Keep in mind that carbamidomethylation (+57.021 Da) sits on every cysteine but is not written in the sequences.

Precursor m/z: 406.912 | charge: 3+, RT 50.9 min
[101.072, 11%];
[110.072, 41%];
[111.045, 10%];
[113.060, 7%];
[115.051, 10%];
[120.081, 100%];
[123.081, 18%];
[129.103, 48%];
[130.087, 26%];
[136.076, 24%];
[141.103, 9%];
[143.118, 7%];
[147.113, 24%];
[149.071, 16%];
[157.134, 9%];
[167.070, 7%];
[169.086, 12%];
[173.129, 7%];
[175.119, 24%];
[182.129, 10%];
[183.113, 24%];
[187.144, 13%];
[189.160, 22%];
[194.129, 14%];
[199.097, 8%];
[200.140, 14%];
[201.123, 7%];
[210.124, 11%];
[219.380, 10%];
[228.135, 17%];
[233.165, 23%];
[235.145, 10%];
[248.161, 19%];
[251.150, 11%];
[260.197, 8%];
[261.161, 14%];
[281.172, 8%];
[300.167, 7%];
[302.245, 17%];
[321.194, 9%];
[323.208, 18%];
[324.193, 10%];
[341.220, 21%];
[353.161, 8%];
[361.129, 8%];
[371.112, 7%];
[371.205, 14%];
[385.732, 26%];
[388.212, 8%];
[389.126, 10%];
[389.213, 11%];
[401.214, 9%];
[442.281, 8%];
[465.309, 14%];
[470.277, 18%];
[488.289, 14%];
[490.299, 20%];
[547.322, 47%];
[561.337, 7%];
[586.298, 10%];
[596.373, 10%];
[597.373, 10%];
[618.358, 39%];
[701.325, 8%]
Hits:
1. QVLFLAGK(gg)TK, probability 0.99
Modified residues: a diglycine remnant of ubiquitin on K8 | Molecular formula: C56H95N15O15 | Cleavages seen: 8 of 9 | Precursor neutral mass: 1217.714 Da | Specificity: one end was not made by the enzyme
Marked peaks: 101.072 (a_1), 120.081 (imm F), 129.103 (y_1-H2O), 130.087 (y_1-NH3), 147.113 (y_1), 200.140 (a_2), 210.124 (b_2-H2O), 228.135 (b_2), 248.161 (y_2), 323.208 (b_3-H2O), 324.193 (b_3-NH3), 341.220 (b_3), 371.205 (internal AGK(gg)), 401.214 (internal GK(gg)T), 470.277 (b_4-H2O), 488.289 (b_4), 490.299 (y_3), 547.322 (y_4), 618.358 (y_5)

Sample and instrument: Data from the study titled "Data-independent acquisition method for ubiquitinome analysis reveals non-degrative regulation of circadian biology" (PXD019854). The biological source of the sample is Homo sapiens. Sample conditions: strain: U2OS; material: cells; treatment: MG132 (proteasome inhibitor); dose: 10 µM; time: 4 h; medium: DMEM with 10% fetal bovine serum; extract: diGly (K-ε-GG) antibody enrichment; fraction: pool P2. The enzyme used for digestion was trypsin. Fragment spectra were generated by HCD and measured on Q Exactive.